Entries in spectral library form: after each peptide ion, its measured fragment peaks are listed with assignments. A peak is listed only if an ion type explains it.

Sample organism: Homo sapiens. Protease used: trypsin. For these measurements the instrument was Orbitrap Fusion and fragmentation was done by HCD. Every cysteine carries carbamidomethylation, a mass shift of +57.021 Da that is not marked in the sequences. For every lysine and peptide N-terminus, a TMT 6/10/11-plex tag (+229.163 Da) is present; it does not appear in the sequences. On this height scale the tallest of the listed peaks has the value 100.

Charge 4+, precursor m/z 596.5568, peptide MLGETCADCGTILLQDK
133.043; 21 "imm C(cam)" | 230.169; 100 "intact tag" | 376.275; 65 "y1" | 474.294; 6 "b2" | 491.301; 19 "y2"
531.311; 14 "b3" | 619.359; 26 "y3" | 660.356; 25 "b4" | 732.443; 17 "y4" | 743.396; 8 "b5-H2O"
761.406; 10 "b5"
Probability correct: 0.98

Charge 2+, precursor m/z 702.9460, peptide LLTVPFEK
120.081; 5 "imm F" | 215.139; 2 "internal LT" | 230.169; 74 "intact tag" | 315.258; 21 "a1" | 343.253; 44 "b1"
374.169; 3 "internal PFE" | 376.275; 26 "y1" | 428.343; 4 "a2" | 456.337; 29 "b2" | 505.318; 10 "y2"
529.395; 5 "a3" | 539.376; 14 "b3-H2O" | 557.385; 55 "b3" | 628.457; 8 "a4" | 638.449; 10 "b4-H2O"
652.382; 7 "y3" | 656.450; 23 "b4" | 731.423; 3 "y4-H2O" | 749.438; 100 "y4" | 848.501; 11 "y5"
949.554; 12 "y6" | 1062.633; 10 "y7"
Probability correct: 0.99